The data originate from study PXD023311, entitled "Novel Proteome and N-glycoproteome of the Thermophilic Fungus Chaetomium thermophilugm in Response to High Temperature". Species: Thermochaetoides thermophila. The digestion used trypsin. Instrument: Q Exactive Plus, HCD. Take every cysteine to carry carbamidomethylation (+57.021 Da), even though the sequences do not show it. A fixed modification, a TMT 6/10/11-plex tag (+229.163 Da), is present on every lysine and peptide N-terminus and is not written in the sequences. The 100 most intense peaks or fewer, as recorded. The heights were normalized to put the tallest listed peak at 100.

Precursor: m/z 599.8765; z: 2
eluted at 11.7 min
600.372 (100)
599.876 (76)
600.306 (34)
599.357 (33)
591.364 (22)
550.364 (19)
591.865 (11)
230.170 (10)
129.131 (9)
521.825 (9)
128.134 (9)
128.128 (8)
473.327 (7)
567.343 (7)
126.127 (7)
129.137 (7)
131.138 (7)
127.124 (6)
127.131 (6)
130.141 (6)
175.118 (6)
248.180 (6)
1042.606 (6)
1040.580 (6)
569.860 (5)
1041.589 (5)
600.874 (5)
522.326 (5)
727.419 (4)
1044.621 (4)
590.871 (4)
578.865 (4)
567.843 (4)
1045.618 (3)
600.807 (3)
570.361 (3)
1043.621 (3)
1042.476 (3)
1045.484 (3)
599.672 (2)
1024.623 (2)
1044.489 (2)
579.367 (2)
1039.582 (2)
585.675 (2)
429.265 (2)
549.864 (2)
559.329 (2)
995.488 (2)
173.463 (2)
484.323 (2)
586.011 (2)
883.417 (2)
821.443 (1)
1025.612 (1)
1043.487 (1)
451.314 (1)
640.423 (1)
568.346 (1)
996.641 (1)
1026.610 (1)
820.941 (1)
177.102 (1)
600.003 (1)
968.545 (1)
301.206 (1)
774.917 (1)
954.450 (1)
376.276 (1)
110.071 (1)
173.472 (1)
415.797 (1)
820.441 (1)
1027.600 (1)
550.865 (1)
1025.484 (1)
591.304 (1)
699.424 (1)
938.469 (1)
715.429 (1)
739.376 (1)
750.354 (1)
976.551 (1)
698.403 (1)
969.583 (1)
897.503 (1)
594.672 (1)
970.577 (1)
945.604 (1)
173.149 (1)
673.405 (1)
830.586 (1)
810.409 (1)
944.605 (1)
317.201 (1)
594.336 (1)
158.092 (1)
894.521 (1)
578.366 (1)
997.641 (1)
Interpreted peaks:
126.13,reporter
127.12,reporter
127.13,reporter
128.13,reporter
128.13,reporter
129.13,reporter
129.14,reporter
130.14,reporter
131.14,reporter
158.09,y1-NH3
175.12,y1
230.17,intact tag
317.20,b1
484.32,y4
559.33,b3
590.87,prec-H2O²⁺
591.36,prec-NH3²⁺
591.87,prec-NH3²⁺ iso1
599.88,prec²⁺
600.37,prec²⁺ iso1
600.87,prec²⁺ iso2
640.42,y5
698.40,b4-NH3
715.43,b4
894.52,b6-NH3
996.64,a7
997.64,a7 iso1
1024.62,b7
Proposed sequence: SIERPVIR (98%)
Modified residues: only the fixed ones
Molecular formula: C50[13C]4H96N15[15N]O14
Backbone bonds with an ion: 4 of 7
Protein match: DUF8035 domain-containing protein (CTHT_0014550, G0S1R6)
Residues: 228-235
Taxon: Chaetomium thermophilum
Measured neutral mass: 1197.738 Da
Residues whose order the peaks leave open: I2-E3, P5-I7